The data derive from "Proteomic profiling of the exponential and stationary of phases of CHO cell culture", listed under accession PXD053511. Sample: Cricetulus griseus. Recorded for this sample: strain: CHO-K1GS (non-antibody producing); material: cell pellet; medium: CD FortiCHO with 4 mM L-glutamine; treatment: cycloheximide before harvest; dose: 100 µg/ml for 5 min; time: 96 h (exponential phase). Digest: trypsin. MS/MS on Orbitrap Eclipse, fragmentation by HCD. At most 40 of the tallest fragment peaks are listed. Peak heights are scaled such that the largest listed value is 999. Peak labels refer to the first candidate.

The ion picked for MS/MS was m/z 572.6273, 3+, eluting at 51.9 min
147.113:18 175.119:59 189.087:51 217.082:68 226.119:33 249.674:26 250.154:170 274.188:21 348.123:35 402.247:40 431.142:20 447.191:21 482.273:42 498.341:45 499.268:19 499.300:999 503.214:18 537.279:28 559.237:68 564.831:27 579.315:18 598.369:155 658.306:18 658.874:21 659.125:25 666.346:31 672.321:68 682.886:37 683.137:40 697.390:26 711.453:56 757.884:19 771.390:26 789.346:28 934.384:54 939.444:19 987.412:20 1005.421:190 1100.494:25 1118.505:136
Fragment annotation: 175.119 y1, 274.188 y2, 402.247 y3, 499.300 y4, 250.154 y4 2+, 598.369 y5, 711.453 y6, 217.082 b2, 348.123 b3, 447.191 b4, 934.384 b8, 1005.421 b9, 503.214 b9 2+, 1118.505 b10, 482.273 y4-NH3, 987.412 b9-H2O, 1100.494 b10-H2O, 189.087 a2, 226.119 int. PQ, 431.142 int. DEDA
Best match: SEMVKDEDALVPQVR (0.99)
Molecular formula: C72H122N20O26S
Bond coverage: 10 of 14
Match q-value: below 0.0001